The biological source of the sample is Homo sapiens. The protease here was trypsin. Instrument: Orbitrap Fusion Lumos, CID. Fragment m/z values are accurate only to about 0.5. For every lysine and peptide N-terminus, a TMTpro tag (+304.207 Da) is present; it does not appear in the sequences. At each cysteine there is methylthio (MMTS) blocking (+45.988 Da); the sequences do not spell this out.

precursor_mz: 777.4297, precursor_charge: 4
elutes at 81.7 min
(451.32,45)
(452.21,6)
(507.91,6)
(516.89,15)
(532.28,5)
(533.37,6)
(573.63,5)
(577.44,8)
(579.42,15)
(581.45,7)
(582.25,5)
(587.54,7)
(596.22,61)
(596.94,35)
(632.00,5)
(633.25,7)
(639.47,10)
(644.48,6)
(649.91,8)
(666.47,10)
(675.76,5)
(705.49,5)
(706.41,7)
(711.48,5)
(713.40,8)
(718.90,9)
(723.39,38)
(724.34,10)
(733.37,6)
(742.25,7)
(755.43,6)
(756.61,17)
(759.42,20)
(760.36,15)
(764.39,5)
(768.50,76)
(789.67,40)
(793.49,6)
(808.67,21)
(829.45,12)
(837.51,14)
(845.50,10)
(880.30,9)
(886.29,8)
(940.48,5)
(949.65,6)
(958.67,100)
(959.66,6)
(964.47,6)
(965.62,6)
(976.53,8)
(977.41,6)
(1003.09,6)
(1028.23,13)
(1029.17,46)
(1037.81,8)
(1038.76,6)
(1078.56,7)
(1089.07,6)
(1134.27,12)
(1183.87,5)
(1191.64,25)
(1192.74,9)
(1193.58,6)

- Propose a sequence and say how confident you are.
  * NIPSIFNTPEPTTTQEPLVGSQK (99%)

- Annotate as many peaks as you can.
  451.32: y1; 452.21: y1 isotope; 516.89: y7^2; 532.28: b2; 579.42: y2; 666.47: y3; 705.49: y4-H2O; 706.41: y4-NH3; 723.39: y4; 724.34: y4 isotope; 808.67: b12^2; 829.45: b5; 845.50: y13^2; 958.67: y15^2; 976.53: b6; 1029.17: b16-H2O^2; 1134.27: b18-H2O^2; 1191.64: b8

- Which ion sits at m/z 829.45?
  The signal at m/z 829.45 corresponds to b5, namely the first 5 residues (NIPSI), charge 1+.

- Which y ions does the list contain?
  y1, y2, y3, y4, y7, y13 and y15.

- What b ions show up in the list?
  b2, b5, b6, b8 and b12.